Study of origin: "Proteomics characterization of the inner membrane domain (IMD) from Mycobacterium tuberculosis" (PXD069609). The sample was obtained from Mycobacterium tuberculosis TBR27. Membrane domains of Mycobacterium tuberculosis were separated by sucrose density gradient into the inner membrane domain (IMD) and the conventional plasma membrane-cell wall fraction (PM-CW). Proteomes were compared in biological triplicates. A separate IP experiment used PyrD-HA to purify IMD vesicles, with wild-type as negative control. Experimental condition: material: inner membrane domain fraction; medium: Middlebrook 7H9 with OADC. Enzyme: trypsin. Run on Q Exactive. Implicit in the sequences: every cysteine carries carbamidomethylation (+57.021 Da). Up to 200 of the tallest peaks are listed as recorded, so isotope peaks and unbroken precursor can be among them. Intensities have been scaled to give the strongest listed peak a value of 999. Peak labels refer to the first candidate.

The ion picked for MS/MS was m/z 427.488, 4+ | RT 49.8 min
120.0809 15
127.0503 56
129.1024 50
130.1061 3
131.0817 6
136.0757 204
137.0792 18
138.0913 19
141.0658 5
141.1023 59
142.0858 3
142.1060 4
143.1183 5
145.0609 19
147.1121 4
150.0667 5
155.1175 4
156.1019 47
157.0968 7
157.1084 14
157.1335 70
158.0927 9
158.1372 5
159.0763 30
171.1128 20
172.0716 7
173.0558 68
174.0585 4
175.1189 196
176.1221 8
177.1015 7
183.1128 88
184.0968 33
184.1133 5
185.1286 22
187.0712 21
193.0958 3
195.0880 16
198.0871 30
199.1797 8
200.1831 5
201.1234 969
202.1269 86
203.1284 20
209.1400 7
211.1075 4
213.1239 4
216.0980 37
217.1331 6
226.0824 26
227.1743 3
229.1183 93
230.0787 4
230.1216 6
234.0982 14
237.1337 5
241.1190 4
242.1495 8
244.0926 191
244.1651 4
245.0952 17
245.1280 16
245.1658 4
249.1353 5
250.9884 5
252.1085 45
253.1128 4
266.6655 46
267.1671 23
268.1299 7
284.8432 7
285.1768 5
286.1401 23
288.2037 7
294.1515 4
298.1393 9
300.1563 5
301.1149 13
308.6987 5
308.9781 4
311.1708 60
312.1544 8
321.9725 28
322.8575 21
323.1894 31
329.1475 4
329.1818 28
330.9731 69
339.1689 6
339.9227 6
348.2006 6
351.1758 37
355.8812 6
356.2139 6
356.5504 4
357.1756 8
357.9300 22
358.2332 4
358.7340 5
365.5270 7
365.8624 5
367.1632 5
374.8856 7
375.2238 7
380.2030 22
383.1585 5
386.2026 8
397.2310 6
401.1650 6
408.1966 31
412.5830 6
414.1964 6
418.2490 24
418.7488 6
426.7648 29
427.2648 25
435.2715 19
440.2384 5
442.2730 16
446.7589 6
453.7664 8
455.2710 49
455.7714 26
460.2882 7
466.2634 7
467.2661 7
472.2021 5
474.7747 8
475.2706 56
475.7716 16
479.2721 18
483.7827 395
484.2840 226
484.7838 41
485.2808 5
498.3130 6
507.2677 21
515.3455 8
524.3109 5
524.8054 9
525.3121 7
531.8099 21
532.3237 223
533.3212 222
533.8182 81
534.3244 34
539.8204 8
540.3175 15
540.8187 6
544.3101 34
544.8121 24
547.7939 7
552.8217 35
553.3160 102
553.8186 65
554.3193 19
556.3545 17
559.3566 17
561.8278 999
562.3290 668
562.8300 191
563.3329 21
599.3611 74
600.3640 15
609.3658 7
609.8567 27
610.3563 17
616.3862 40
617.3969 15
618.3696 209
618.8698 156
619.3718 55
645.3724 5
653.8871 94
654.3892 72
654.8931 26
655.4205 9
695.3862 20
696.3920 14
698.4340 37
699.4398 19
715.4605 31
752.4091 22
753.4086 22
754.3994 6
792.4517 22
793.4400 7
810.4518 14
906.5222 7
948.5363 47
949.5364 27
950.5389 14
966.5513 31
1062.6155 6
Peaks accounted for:
int GV-CO	129.1024
int GV-CO isotope	130.1061
int LG-CO	143.1183
int GD-CO	145.0609
int GV	157.0968
y1-H2O	157.1084
int AL-CO	157.1335
y1-NH3	158.0927
int AL-CO isotope	158.1372
int DA-CO	159.0763
int LG	171.1128
int GD	173.0558
int GD isotope	174.0585
y1	175.1189
y1 isotope	176.1221
int AL	185.1286
int DA	187.0712
int GH	195.0880
a2	201.1234
a2 isotope	202.1269
a2 2nd isotope	203.1284
int HV-CO	209.1400
b2-H2O	211.1075
b2	229.1183
b2 isotope	230.1216
int HV	237.1337
int ALG	242.1495
int GDA	244.0926
int GDA isotope	245.0952
int GGH	252.1085
int GGH isotope	253.1128
b3-H2O	268.1299
y7(3+)	284.8432
y7(3+) isotope	285.1768
b3	286.1401
int GHV	294.1515
int DAL	300.1563
y5(2+)	308.6987
y9(3+)	322.8575
int VGGH	351.1758
y10(3+)	355.8812
y10(3+) isotope	356.2139
y10(3+) 2nd isotope	356.5504
int LGDA	357.1756
y6(2+)	358.2332
y11(3+)	374.8856
y11(3+) isotope	375.2238
b4-H2O	383.1585
b4	401.1650
y12(3+)	412.5830
y7-NH3(2+)	418.2490
y7-NH3(2+) isotope	418.7488
int TALR	442.2730
y8-NH3(2+)	446.7589
y8(2+)	455.2710
y8(2+) isotope	455.7714
b5	472.2021
y9-H2O(2+)	474.7747
y9-NH3(2+)	475.2706
y9-NH3(2+) isotope	475.7716
y9(2+)	483.7827
y9(2+) isotope	484.2840
y9(2+) 2nd isotope	484.7838
y9(2+) 3rd isotope	485.2808
y4-NH3	498.3130
y4	515.3455
y10-H2O(2+)	524.3109
y10-NH3(2+)	524.8054
y10-NH3(2+) isotope	525.3121
y11-H2O(2+)	552.8217
y11-NH3(2+)	553.3160
y11-NH3(2+) isotope	553.8186
y11-NH3(2+) 2nd isotope	554.3193
y11(2+)	561.8278
y11(2+) isotope	562.3290
y11(2+) 2nd isotope	562.8300
y11(2+) 3rd isotope	563.3329
y5-NH3	599.3611
y5-NH3 isotope	600.3640
y12-H2O(2+)	609.3658
y12-NH3(2+)	609.8567
y12-NH3(2+) isotope	610.3563
y5	616.3862
y5 isotope	617.3969
y12(2+)	618.3696
y12(2+) isotope	618.8698
y12(2+) 2nd isotope	619.3718
y13-NH3(2+)	645.3724
y13(2+)	653.8871
y13(2+) isotope	654.3892
y13(2+) 2nd isotope	654.8931
y6-NH3	698.4340
y6-NH3 isotope	699.4398
y6	715.4605
y9	966.5513
Peptide call: DLGDALGVGGHVTALRR
Estimated confidence: 99%
Modifications: none
Formula: C72H123N25O23
Monoisotopic mass: 1705.9224 Da
From protein: tRNA pseudouridine synthase B (truB, P9WHP7)
Residues: 185-201
Residues the ladder does not order: D1-L2, A14-R16